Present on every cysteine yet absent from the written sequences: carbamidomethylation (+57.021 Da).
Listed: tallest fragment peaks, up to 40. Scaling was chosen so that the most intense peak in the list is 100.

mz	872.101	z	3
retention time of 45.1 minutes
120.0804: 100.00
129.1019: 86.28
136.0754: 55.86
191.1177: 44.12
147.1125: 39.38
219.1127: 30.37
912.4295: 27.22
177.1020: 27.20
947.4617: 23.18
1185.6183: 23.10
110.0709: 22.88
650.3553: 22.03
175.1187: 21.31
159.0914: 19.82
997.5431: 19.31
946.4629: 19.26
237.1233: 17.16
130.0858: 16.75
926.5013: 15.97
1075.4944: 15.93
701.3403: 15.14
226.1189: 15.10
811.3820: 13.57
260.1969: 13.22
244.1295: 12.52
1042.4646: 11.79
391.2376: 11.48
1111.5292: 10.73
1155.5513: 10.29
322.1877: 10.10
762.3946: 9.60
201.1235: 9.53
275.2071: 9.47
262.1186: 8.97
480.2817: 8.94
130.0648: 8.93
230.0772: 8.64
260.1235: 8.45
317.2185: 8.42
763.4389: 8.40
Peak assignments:
120.0804	F immonium
129.1019	y1-H2O
130.0858	y1-NH3
136.0754	Y immonium
147.1125	y1
191.1177	a2
201.1235	int. IS
219.1127	b2
244.1295	int. DK
260.1235	int. STA
260.1969	y2
391.2376	y3
650.3553	y6
763.4389	y7
926.5013	y8
997.5431	y9
1185.6183	y11
Putative peptide: AFFDKYDDKEGISTAYISATMLK
Confidence: very likely
Other possibilities: -
Formula: C119H180N26O38S; Backbone bonds with an ion: 9 of 22; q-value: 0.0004; Source protein: DUF4252 domain-containing protein (CTM46_02600, A0A1P8JIE0); Species: Prevotella intermedia; Stretches of unproven order: A1-F2, F3-I12, S13-T14, S18-T20
Looks chimeric with: GFNDISKWM[Oxidation]WGAQYTSEDYAVK [z=3] - y3 317.2185, y4 480.2817, y7 811.3820, y8 912.4295, y9 1075.4944

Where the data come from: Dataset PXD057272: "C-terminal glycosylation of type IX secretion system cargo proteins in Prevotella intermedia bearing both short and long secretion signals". Species sampled: Prevotella intermedia ATCC 25611 = DSM 20706. For digestion, trypsin was used. Instrument used: Orbitrap Fusion Lumos.